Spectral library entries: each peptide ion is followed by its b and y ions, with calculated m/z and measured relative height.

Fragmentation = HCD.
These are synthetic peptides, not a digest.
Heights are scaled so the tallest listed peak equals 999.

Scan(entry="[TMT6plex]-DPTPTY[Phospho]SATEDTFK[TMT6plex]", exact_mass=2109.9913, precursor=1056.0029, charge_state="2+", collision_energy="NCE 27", mz=[345.197, 376.276, 442.250, 523.344, 543.298, 624.392, 739.419, 784.858, 868.461, 883.908, 969.509, 984.428, 1040.546, 1127.578, 1243.545, 1372.587, 1487.614, 1568.708, 1735.730, 1766.809], i=[999, 130, 20, 60, 330, 280, 80, 60, 40, 110, 40, 20, 20, 40, 20, 20, 110, 140, 20, 220], label=["b1", "y1", "b2", "y2", "b3", "y3", "y4", "y11 2+", "y5", "y13 2+", "y6", "b6", "y7", "y8", "b9", "b10", "b11", "y11", "b13", "y13"])

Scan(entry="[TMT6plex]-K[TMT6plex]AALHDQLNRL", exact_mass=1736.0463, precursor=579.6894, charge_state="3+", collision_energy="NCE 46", mz=[132.102, 288.203, 294.218, 329.736, 365.255, 402.246, 421.797, 490.326, 515.330, 547.840, 587.428, 611.869, 643.389, 658.465, 729.502, 758.416, 842.586, 895.474, 1008.559, 1150.633], i=[70, 90, 400, 629, 999, 150, 799, 140, 100, 669, 300, 90, 509, 270, 290, 190, 110, 110, 30, 40], label=["y1", "y2", "b1 2+", "b2 2+", "b3 2+", "y3", "b4 2+", "b5 2+", "y4", "b6 2+", "b1", "b7 2+", "y5", "b2", "b3", "y6", "b4", "y7", "y8", "y10"])

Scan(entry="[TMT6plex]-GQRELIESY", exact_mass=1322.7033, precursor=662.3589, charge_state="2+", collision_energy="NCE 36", mz=[182.081, 269.113, 350.701, 407.243, 415.250, 463.785, 528.306, 571.351, 571.822, 700.394, 813.478, 926.562, 1055.605], i=[563, 384, 320, 371, 64, 256, 999, 90, 359, 77, 205, 166, 243], label=["y1", "y2", "b4 2+", "b5 2+", "b2", "b6 2+", "b7 2+", "b3", "b8 2+", "b4", "b5", "b6", "b7"])

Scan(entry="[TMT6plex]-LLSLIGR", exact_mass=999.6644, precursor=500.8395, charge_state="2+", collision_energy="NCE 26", mz=[175.119, 232.140, 343.254, 345.224, 456.338, 543.370, 545.341, 656.454, 658.425, 769.539, 826.560], i=[889, 60, 729, 60, 340, 350, 420, 999, 809, 889, 559], label=["y1", "y2", "b1", "y3", "b2", "b3", "y5", "b4", "y6", "b5", "b6"])

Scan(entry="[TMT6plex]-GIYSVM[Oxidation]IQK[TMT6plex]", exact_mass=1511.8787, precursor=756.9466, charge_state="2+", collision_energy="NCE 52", mz=[287.192, 376.276, 400.276, 504.334, 563.339, 617.418, 650.371, 749.440], i=[999, 200, 519, 100, 320, 30, 290, 50], label=["b1", "y1", "b2", "y2", "b3", "y3", "b4", "b5"])

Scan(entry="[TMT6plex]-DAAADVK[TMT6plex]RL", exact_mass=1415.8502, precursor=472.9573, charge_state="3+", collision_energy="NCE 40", mz=[132.102, 288.203, 323.234, 345.197, 372.768, 416.234, 430.282, 465.800, 487.271, 501.319, 536.837, 558.308, 565.335, 643.385, 673.335, 744.529, 772.404, 859.556, 930.593], i=[20, 40, 20, 300, 999, 330, 30, 30, 460, 60, 310, 220, 230, 20, 829, 10, 40, 10, 10], label=["y1", "y2", "y3 2+", "b1", "y4 2+", "b2", "y5 2+", "y6 2+", "b3", "y7 2+", "y8 2+", "b4", "b7 2+", "b8 2+", "b5", "y4", "b6", "y5", "y6"])

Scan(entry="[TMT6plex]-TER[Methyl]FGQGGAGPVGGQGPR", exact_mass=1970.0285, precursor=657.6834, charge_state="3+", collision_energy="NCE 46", mz=[165.100, 175.119, 229.130, 272.172, 286.151, 315.692, 329.193, 331.218, 335.685, 384.212, 389.226, 417.737, 457.252, 460.260, 481.766, 510.277, 514.273, 538.788, 569.292, 571.295, 574.307, 602.817, 630.377, 651.344, 670.363, 700.878, 729.389, 756.395, 757.899, 767.416, 820.916, 824.437, 834.467, 895.474, 952.496, 1009.517, 1076.569, 1137.576, 1147.606, 1194.597, 1204.627, 1341.666, 1457.770, 1514.791], i=[460, 360, 230, 250, 60, 180, 270, 320, 80, 60, 40, 50, 90, 440, 50, 100, 200, 300, 70, 759, 230, 999, 40, 150, 340, 100, 80, 40, 50, 270, 20, 320, 90, 80, 120, 220, 40, 40, 40, 140, 190, 110, 30, 20], label=["y3 2+", "y1", "y4 2+", "y2", "y6 2+", "b3 2+", "y3", "b1", "y7 2+", "y8 2+", "b4 2+", "b5 2+", "y4", "b2", "b6 2+", "b7 2+", "y5", "b8 2+", "y13 2+", "y6", "b9 2+", "b10 2+", "b3", "b11 2+", "y7", "b12 2+", "b13 2+", "y16 2+", "b14 2+", "y8", "y17 2+", "y9", "b5", "y10", "y11", "y12", "b8", "y13", "b9", "y14", "b10", "y15", "b13", "b14"])

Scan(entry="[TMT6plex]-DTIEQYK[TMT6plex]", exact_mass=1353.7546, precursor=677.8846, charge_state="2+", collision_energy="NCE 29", mz=[345.197, 376.276, 446.245, 539.339, 559.329, 667.398, 688.371, 796.440, 816.430, 909.524, 979.493, 1010.572], i=[999, 666, 500, 666, 666, 999, 999, 999, 666, 500, 333, 833], label=["b1", "y1", "b2", "y2", "b3", "y3", "b4", "y4", "b5", "y5", "b6", "y6"])

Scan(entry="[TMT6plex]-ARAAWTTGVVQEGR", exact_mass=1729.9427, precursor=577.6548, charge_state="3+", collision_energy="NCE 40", mz=[175.119, 229.158, 232.140, 245.124, 264.676, 300.195, 301.207, 361.183, 393.235, 443.758, 489.242, 494.282, 522.793, 528.346, 572.327, 588.310, 599.383, 621.861, 685.891, 687.378, 744.400, 778.923, 845.448, 886.510, 946.495, 987.557, 1044.579, 1132.575, 1143.647, 1203.612, 1242.716, 1274.649], i=[829, 260, 819, 20, 60, 110, 50, 180, 140, 110, 330, 130, 999, 20, 709, 629, 100, 250, 100, 210, 739, 70, 569, 60, 380, 50, 330, 120, 160, 80, 60, 70], label=["y1", "b2 2+", "y2", "y4 2+", "b3 2+", "b4 2+", "b1", "y3", "b5 2+", "b6 2+", "y4", "b7 2+", "b8 2+", "b3", "b9 2+", "y5", "b4", "b10 2+", "b11 2+", "y6", "y7", "b13 2+", "y8", "b6", "y9", "b7", "b8", "y10", "b9", "y11", "b10", "y12"])

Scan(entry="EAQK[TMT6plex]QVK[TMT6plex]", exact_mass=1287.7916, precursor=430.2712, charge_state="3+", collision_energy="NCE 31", mz=[376.276, 475.344, 480.834, 544.863, 603.403, 686.403], i=[999, 440, 410, 210, 320, 30], label=["y1", "y2", "y4 2+", "y5 2+", "y3", "b4"])

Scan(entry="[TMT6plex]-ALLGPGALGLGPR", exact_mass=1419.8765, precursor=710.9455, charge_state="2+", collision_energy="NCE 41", mz=[175.119, 272.172, 301.207, 329.193, 414.291, 442.277, 499.299, 527.375, 584.397, 612.383, 683.420, 738.471, 740.441, 809.508, 837.494, 894.516, 922.592, 979.614, 1007.600, 1092.698, 1120.684, 1149.719], i=[80, 70, 999, 90, 789, 50, 80, 330, 240, 40, 30, 120, 40, 160, 150, 360, 50, 110, 200, 20, 140, 10], label=["y1", "y2", "b1", "y3", "b2", "y4", "y5", "b3", "b4", "y6", "y7", "b6", "y8", "b7", "y9", "y10", "b8", "b9", "y11", "b10", "y12", "b11"])

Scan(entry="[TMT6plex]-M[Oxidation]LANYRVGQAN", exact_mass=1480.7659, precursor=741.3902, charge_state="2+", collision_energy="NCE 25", mz=[133.061, 204.098, 377.206, 389.178, 488.246, 490.290, 497.771, 547.305, 561.327, 639.845, 644.347, 675.370, 807.411, 838.433, 921.454, 992.491, 1105.575], i=[40, 90, 450, 60, 80, 190, 150, 70, 120, 210, 50, 999, 90, 70, 80, 140, 190], label=["y1", "y2", "b1", "y4", "y5", "b2", "b6 2+", "b7 2+", "b3", "b9 2+", "y6", "b4", "y7", "b5", "y8", "y9", "y10"])

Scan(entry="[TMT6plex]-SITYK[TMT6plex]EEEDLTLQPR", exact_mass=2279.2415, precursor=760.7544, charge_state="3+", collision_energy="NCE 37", mz=[175.119, 272.172, 317.202, 400.230, 430.286, 513.314, 526.331, 531.334, 590.853, 614.362, 655.374, 694.397, 719.895, 727.446, 777.409, 793.933, 833.951, 842.473, 875.465, 884.474, 925.989, 941.016, 971.516, 982.531, 1005.046, 1053.572, 1100.558, 1229.601, 1586.859], i=[130, 330, 320, 100, 200, 110, 160, 160, 210, 100, 200, 80, 150, 679, 999, 80, 240, 130, 360, 300, 160, 80, 110, 90, 90, 120, 110, 100, 10], label=["y1", "y2", "b1", "y3", "b2", "y4", "b5 2+", "b3", "b6 2+", "y5", "b7 2+", "b4", "b8 2+", "y6", "b9 2+", "y11 2+", "b10 2+", "y7", "y12 2+", "b11 2+", "y13 2+", "b12 2+", "y8", "y14 2+", "b13 2+", "b14 2+", "y9", "y10", "y11"])

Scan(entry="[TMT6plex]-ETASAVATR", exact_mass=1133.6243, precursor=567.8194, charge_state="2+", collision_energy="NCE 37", mz=[175.119, 276.167, 347.204, 359.213, 446.272, 460.260, 517.309, 531.298, 604.341, 618.330, 675.378, 689.367, 776.426, 788.435, 859.472, 960.520], i=[538, 102, 51, 205, 102, 102, 51, 128, 102, 282, 179, 999, 435, 615, 384, 205], label=["y1", "y2", "y3", "b1", "y4", "b2", "y5", "b3", "y6", "b4", "y7", "b5", "y8", "b6", "b7", "b8"])